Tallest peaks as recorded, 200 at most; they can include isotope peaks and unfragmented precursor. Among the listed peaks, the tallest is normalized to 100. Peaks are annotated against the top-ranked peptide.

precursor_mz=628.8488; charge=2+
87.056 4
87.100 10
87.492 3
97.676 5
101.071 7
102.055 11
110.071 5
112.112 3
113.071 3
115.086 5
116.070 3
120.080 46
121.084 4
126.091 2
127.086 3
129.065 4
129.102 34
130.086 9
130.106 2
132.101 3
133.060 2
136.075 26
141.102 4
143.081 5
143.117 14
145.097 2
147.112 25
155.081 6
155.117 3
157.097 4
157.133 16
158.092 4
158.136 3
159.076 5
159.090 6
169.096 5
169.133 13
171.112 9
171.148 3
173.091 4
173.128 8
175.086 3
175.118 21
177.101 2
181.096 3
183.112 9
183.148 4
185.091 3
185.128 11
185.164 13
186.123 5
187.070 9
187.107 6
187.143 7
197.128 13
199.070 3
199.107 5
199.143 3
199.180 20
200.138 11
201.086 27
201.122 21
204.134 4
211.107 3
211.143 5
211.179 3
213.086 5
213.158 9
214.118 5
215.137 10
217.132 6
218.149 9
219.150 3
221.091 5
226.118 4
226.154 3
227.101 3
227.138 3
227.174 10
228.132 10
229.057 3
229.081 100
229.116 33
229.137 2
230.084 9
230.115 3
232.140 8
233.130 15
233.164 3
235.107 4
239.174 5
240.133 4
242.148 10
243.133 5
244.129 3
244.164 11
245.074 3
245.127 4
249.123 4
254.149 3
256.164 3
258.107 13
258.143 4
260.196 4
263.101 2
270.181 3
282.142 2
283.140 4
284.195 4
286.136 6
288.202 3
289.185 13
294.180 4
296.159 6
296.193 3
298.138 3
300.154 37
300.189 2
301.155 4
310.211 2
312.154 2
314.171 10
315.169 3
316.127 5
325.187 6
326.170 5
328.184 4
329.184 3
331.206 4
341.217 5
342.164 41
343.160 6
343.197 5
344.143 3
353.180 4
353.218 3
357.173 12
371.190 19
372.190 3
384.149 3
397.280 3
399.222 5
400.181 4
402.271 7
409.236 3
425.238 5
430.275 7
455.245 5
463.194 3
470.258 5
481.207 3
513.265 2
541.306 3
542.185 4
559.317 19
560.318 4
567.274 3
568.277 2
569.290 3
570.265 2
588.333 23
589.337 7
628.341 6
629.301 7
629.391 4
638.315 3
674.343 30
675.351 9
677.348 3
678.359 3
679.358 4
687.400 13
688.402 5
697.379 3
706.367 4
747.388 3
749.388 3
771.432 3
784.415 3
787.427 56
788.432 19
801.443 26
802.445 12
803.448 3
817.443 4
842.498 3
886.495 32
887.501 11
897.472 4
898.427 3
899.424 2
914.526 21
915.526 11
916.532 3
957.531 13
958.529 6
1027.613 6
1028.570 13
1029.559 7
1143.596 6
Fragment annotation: y1 +R (175.118) | y2 +G (232.140) | y3 +V (331.206) | y4 +V (430.275) | y5 +E (559.317) | y6 +D (674.343) | y7 +L (787.427) | y8 +V (886.495) | y9 +A (957.531) | y10 +A (1028.570) | y11 +D (1143.596) | b2 +LD (229.116) | b3 +A (300.154) | b4 +A (371.190) | b5 +V (470.258) | y1-NH3 (158.092) | y5-H2O (541.306) | b2-H2O (211.107) | b3-H2O (282.142) | b4-H2O (353.180) | a2 (201.122) | a4 (343.197) | internal AAV (242.148) | internal VVG (256.164) | internal DAA (258.107) | internal AVL (284.195) | internal VLD (328.184) | internal DEV (344.143) | internal DAAV (357.173) | internal AVLD (399.222) | immonium E (102.055) | b3 M+1 (301.155) | b4 M+1 (372.190) | y5 M+1 (560.318) | y6 M+1 (675.351) | y7 M+1 (788.432) | y8 M+1 (887.501) | y9 M+1 (958.529)
Peptide call: LDAAVLDEVVGR [0.99]
Chemical formula: C54H93N15O19 | Theoretical neutral mass: 1255.6772 Da | Mass error: +4.6 ppm | Cleavages seen: 11 of 11 | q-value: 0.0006 | Observed mass: 1255.683 Da | Order taken from the database: none

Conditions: enzyme=trypsin. Note that the data were acquired on Q Exactive Plus with HCD fragmentation.